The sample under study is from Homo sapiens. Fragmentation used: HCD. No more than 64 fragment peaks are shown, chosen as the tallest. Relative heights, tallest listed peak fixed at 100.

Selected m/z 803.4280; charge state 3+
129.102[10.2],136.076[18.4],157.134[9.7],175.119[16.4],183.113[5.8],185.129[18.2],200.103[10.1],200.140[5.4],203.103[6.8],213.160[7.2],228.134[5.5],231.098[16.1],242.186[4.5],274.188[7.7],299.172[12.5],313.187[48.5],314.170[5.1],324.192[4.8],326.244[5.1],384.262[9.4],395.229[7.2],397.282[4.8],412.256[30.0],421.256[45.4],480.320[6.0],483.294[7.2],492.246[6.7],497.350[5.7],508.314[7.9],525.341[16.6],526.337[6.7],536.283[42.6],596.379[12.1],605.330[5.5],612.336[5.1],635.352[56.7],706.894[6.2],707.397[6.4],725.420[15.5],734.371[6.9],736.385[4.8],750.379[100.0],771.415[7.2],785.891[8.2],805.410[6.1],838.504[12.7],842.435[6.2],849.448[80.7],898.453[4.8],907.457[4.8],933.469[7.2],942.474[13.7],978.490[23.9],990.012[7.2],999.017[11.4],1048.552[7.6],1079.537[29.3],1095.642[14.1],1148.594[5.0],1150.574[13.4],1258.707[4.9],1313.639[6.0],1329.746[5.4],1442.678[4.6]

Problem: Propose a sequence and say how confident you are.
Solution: IAQVLAELKEYATEVDVDFVR
Confidence: high

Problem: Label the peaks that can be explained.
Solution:
175.119 → y1 +R
274.188 → y2 +V
421.256 → y3 +F
536.283 → y4 +D
635.352 → y5 +V
750.379 → y6 +D
849.448 → y7 +V
978.490 → y8 +E
1079.537 → y9 +T
1150.574 → y10 +A
1313.639 → y11 +Y
1442.678 → y12 +E
785.891 → y13^2 +K
842.435 → y14^2 +L
942.474 → y16^2 +AE
999.017 → y17^2 +L
1048.552 → y18^2 +V
185.129 → b2 +IA
313.187 → b3 +Q
412.256 → b4 +V
525.341 → b5 +L
596.379 → b6 +A
725.420 → b7 +E
838.504 → b8 +L
1095.642 → b10 +KE
1258.707 → b11 +Y
1329.746 → b12 +A
933.469 → y16-H2O^2
990.012 → y17-H2O^2
395.229 → b4-NH3
508.314 → b5-NH3
706.894 → b13-H2O^2
771.415 → b14-H2O^2
157.134 → a2
384.262 → a4
200.103 → int. AQ
200.140 → int. QV-CO
203.103 → int. TE-CO
213.160 → int. VL
228.134 → int. QV
231.098 → int. TE
242.186 → int. LK
299.172 → int. AQV
314.170 → int. LAE
492.246 → int. KEYA
136.076 → Y immonium
707.397 → b13-H2O^2 M+1

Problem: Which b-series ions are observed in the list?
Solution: b2, b3, b4, b5, b6, b7, b8, b10, b11 and b12.